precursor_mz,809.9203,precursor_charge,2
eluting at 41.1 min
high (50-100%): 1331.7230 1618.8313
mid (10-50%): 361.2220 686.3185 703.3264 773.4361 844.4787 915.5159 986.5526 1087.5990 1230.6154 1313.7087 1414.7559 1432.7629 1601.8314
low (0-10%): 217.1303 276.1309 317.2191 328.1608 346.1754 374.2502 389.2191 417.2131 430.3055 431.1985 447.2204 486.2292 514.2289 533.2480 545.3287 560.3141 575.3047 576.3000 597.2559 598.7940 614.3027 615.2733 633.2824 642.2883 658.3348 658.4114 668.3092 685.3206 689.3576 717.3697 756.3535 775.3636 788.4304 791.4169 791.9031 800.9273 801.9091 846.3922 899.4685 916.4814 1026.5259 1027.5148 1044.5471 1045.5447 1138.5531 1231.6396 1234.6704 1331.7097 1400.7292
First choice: AN[Deamidated]TPFTAAADIDLAVK
Match probability: 0.95
Mods: deamidation on N2; Molecular formula: C72H115N17O25; Calculated mass: 1617.8250 Da; Error: +0.6 ppm; Intensity explained: 66%; Bonds covered: 12 of 15; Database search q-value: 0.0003
Peak identities: 317.2191 [y3], 346.1754 [internal TPF], 417.2131 [internal PFTA], 430.3055 [y4], 514.2289 [b5-H2O], 545.3287 [y5], 615.2733 [b6-H2O], 633.2824 [b6], 658.4114 [y6], 686.3185 [b7-H2O], 773.4361 [y7], 775.3636 [b8], 844.4787 [y8], 846.3922 [b9], 915.5159 [y9], 986.5526 [y10], 1087.5990 [y11], 1234.6704 [y12], 1313.7087 [y13-H2O], 1331.7230 [y13], 1414.7559 [y14-H2O], 1432.7629 [y14], 1618.8313 [precursor]

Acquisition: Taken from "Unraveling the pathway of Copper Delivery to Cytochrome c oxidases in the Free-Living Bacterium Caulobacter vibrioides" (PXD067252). Sample organism: Caulobacter vibrioides NA1000. Sample details: strain: NA1000; material: whole cells. The proteins were cleaved with trypsin. Measured on timsTOF Pro.